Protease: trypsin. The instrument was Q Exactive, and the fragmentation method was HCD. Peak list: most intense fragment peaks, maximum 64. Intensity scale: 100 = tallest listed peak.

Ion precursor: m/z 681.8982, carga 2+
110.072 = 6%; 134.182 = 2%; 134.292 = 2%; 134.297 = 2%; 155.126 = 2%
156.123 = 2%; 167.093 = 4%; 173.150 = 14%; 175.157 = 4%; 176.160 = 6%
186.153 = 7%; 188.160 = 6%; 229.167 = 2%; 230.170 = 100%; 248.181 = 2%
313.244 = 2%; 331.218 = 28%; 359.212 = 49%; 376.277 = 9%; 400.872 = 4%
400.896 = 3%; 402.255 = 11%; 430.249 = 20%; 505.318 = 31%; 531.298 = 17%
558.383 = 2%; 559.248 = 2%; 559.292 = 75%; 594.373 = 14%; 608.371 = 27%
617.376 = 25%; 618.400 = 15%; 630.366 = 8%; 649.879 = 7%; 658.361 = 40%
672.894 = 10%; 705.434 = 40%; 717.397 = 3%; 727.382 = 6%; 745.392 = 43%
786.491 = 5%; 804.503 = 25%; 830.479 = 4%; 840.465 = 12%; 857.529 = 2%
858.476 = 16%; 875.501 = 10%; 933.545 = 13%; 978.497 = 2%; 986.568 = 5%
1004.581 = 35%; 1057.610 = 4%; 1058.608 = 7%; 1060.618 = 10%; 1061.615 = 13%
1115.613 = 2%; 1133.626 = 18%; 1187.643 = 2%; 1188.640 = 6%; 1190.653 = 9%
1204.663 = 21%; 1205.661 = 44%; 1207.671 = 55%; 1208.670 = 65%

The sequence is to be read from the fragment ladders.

Precursor (2+) at m/z 681.8982: neutral mass 1361.782 Da.

Reading the y ions from the C-terminus, with water plus a proton (19.018) as the start:
y2 505.318: +486.300 = possibly E + K(+229.16) (order not shown)
y3 618.400: +113.082 = L/I
y4 705.434: +87.034 = S
y5 804.503: +99.069 = V
y6 933.545: +129.042 = E
y7 1004.581: +71.036 = A
Interval from the last y ion to the full peptide (MH+): 358.21 = E with the terminal +229.16

b ions, from the N-terminus, starting at a proton (1.007):
b1 359.212: +358.205 = E with the terminal +229.16
b2 430.249: +71.037 = A
b3 559.292: +129.043 = E
b4 658.361: +99.069 = V
b5 745.392: +87.031 = S
b6 858.476: +113.084 = L/I
Subtract the last b ion from the whole peptide (MH+, less water): 486.30 = possibly E + K(+229.16) (order not shown)

What the steps support is [TMT6plex]-EAEVSL[486.300]; they leave the rest open. Each L may be isoleucine.

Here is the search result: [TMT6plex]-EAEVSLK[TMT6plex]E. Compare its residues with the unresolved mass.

- K[TMT6plex]E: calculated 486.300, observed 486.300
Peptide mass: 1361.781 Da (calculated).

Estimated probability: 99%
Matched peaks: 230.17 cleaved tag, 559.29 b3, 359.21 b1, 745.39 b5, 705.43 y4, 658.36 b4, 1004.58 y7, 505.32 y2, 331.22 a1, 608.37 b7 2+, 804.50 y5, 430.25 b2, 531.30 a3, 858.48 b6, 618.40 y3, 933.55 y6, 840.47 b6-H2O, 402.26 a2, 672.89 parent-H2O 2+, 630.37 a4, 727.38 b5-H2O, 986.57 y7-H2O, 786.49 y5-H2O, 830.48 a6, 717.40 a5, 558.38 internal SLK[TMT6plex]